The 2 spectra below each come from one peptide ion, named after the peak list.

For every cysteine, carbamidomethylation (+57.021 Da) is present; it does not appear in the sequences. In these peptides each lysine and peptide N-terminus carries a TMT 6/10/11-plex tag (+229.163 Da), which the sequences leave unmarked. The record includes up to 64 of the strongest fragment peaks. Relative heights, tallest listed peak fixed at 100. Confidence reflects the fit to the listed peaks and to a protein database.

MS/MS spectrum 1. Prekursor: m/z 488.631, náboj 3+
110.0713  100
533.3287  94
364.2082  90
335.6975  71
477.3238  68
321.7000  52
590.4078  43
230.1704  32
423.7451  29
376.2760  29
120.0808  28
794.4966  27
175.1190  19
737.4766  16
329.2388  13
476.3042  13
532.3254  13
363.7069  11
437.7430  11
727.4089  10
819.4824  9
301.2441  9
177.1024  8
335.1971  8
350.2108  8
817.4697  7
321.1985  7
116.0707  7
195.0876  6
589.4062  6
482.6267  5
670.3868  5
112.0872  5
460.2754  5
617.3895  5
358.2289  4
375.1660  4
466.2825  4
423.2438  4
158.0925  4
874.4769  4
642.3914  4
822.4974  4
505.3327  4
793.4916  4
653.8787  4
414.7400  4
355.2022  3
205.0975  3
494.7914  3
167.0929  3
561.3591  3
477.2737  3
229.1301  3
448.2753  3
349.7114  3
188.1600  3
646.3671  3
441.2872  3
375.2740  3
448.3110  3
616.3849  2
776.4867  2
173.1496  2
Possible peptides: {"VFGHGFLTK": 0.99}
Modified residues: only the fixed ones | Monoisotopic mass: 1462.8702 Da | Source protein: Methionine--tRNA ligase (metG, Q31P47)
What each peak is:
110.0713  100 "imm H"
533.3287  94 "b3"
364.2082  90 "b5^2"
335.6975  71 "b4^2"
477.3238  68 "y2"
321.7000  52 "unknown"
590.4078  43 "y3"
230.1704  32 "intact tag"
423.7451  29 "unknown"
376.2760  29 "y1"
120.0808  28 "imm F"
794.4966  27 "y5"
175.1190  19 "unknown"
737.4766  16 "y4"
329.2388  13 "b1"
476.3042  13 "b2"
532.3254  13 "unknown"
363.7069  11 "unknown"
437.7430  11 "b6^2"
727.4089  10 "b5"
819.4824  9 "unknown"
301.2441  9 "a1"
177.1024  8 "internal FG-CO"
335.1971  8 "unknown"
350.2108  8 "unknown"
817.4697  7 "unknown"
321.1985  7 "unknown"
116.0707  7 "unknown"
195.0876  6 "internal GH"
589.4062  6 "unknown"
482.6267  5 "prec-H2O^3"
670.3868  5 "b4"
112.0872  5 "unknown"
460.2754  5 "unknown"
617.3895  5 "unknown"
358.2289  4 "unknown"
375.1660  4 "unknown"
466.2825  4 "y6^2"
423.2438  4 "unknown"
158.0925  4 "unknown"
874.4769  4 "b6"
642.3914  4 "a4"
822.4974  4 "unknown"
505.3327  4 "a3"
793.4916  4 "unknown"
653.8787  4 "unknown"
414.7400  4 "unknown"
355.2022  3 "b5-H2O^2"
205.0975  3 "internal FG"
494.7914  3 "y7^2"
167.0929  3 "internal GH-CO"
561.3591  3 "unknown"
477.2737  3 "unknown"
229.1301  3 "unknown"
448.2753  3 "unknown"
349.7114  3 "unknown"
188.1600  3 "unknown"
646.3671  3 "unknown"
441.2872  3 "unknown"
375.2740  3 "unknown"
448.3110  3 "a2"
616.3849  2 "unknown"
776.4867  2 "y5-H2O"
173.1496  2 "unknown"

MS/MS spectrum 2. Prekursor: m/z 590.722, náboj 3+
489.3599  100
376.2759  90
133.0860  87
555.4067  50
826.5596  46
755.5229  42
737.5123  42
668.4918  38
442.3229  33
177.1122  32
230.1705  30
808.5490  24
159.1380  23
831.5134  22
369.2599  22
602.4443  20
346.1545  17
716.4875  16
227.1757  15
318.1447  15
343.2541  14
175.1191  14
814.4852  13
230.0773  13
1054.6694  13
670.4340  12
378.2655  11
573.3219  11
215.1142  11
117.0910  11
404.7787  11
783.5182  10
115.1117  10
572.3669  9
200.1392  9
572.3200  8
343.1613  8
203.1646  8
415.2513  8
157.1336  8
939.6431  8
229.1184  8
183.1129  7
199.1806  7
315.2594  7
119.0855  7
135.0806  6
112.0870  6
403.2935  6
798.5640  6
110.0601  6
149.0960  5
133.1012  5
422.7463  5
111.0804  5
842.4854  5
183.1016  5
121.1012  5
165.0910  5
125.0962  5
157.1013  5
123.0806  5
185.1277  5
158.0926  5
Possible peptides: {"IVLLSAIDNLIK": 0.99}
Modified residues: only the fixed ones | Monoisotopic mass: 1769.1432 Da | Source protein: N-acetyl-gamma-glutamyl-phosphate reductase (argC, Q31NA6)
What each peak is:
489.3599  100 "y2"
376.2759  90 "y1"
133.0860  87 "unknown"
555.4067  50 "b3"
826.5596  46 "b6"
755.5229  42 "b5"
737.5123  42 "b5-H2O"
668.4918  38 "b4"
442.3229  33 "b2"
177.1122  32 "unknown"
230.1705  30 "intact tag"
808.5490  24 "b6-H2O"
159.1380  23 "unknown"
831.5134  22 "y5"
369.2599  22 "unknown"
602.4443  20 "y3"
346.1545  17 "unknown"
716.4875  16 "y4"
227.1757  15 "internal LL"
318.1447  15 "unknown"
343.2541  14 "b1"
175.1191  14 "unknown"
814.4852  13 "y5-NH3"
230.0773  13 "internal DN"
1054.6694  13 "b8"
670.4340  12 "unknown"
378.2655  11 "unknown"
573.3219  11 "unknown"
215.1142  11 "unknown"
117.0910  11 "unknown"
404.7787  11 "unknown"
783.5182  10 "unknown"
115.1117  10 "unknown"
572.3669  9 "unknown"
200.1392  9 "unknown"
572.3200  8 "unknown"
343.1613  8 "internal IDN"
203.1646  8 "unknown"
415.2513  8 "unknown"
157.1336  8 "internal AI-CO"
939.6431  8 "b7"
229.1184  8 "internal ID"
183.1129  7 "unknown"
199.1806  7 "internal LL-CO"
315.2594  7 "a1"
119.0855  7 "unknown"
135.0806  6 "unknown"
112.0870  6 "unknown"
403.2935  6 "unknown"
798.5640  6 "a6"
110.0601  6 "unknown"
149.0960  5 "unknown"
133.1012  5 "unknown"
422.7463  5 "unknown"
111.0804  5 "unknown"
842.4854  5 "unknown"
183.1016  5 "unknown"
121.1012  5 "unknown"
165.0910  5 "unknown"
125.0962  5 "unknown"
157.1013  5 "unknown"
123.0806  5 "unknown"
185.1277  5 "internal AI"
158.0926  5 "unknown"

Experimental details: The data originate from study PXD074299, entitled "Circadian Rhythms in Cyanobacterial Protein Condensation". The biological source of the sample is Synechococcus elongatus PCC 7942 = FACHB-805. Pellet and supernatant proteins chloroform-methanol extracted, trypsin digested, TMT labelled and fractionated; nano C18 Reprosil column, 180 min ACN gradient, Orbitrap Fusion Lumos DDA top20 HCD. Sample conditions: strain: PCC 7942; time: dusk; extract: soluble supernatant fraction. For digestion, trypsin was used. Note that the data were acquired on Orbitrap Fusion Lumos with HCD fragmentation.